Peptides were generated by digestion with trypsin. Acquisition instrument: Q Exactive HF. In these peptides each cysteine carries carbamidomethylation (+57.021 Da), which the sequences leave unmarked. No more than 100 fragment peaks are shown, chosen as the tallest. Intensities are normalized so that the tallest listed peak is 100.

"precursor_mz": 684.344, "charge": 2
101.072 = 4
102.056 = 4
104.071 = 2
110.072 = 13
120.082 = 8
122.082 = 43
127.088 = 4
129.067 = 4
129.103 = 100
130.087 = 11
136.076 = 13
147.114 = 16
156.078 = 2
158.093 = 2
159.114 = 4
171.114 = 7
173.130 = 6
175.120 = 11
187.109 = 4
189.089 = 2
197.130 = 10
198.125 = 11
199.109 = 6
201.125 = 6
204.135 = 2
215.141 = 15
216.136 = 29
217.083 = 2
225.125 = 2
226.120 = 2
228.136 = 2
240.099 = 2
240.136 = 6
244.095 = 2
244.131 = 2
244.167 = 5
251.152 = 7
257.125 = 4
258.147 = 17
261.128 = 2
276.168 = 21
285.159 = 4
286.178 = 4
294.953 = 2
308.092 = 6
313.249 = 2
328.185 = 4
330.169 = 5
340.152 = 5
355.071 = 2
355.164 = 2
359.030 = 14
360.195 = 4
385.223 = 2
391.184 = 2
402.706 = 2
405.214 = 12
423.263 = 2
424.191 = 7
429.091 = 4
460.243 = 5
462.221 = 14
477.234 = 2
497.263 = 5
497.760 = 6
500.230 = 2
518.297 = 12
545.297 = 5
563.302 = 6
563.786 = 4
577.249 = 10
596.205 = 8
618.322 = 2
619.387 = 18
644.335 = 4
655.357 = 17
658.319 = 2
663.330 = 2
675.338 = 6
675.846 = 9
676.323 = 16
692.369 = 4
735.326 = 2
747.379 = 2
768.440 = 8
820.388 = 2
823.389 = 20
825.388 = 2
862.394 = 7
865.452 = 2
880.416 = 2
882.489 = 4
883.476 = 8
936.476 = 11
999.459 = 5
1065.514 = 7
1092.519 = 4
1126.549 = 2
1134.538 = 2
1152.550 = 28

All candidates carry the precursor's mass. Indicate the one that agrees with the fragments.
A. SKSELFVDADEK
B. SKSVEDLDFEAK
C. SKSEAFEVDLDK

A = SKSELFVDADEK. Per candidate, the matched b and y ions number 13 for A, 4 for B and 5 for C.

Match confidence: secure, 99%
Fragment assignments: 147.114 y1; 391.184 y3; 462.221 y4; 577.249 y5; 676.323 y6; 823.389 y7; 936.476 y8; 1065.514 y9; 1152.550 y10; 216.136 b2; 545.297 b5; 692.369 b6; 1092.519 b10; 129.103 y1-H2O; 130.087 y1-NH3; 258.147 y2-H2O; 1134.538 y10-H2O; 198.125 b2-H2O; 199.109 b2-NH3; 285.159 b3-H2O; 675.338 precursor-H2O 2+; 330.169 int(SEL); 477.234 int(SELF); 102.056 imm. E; 120.082 imm. F; 675.846 precursor-H2O 2+ isotope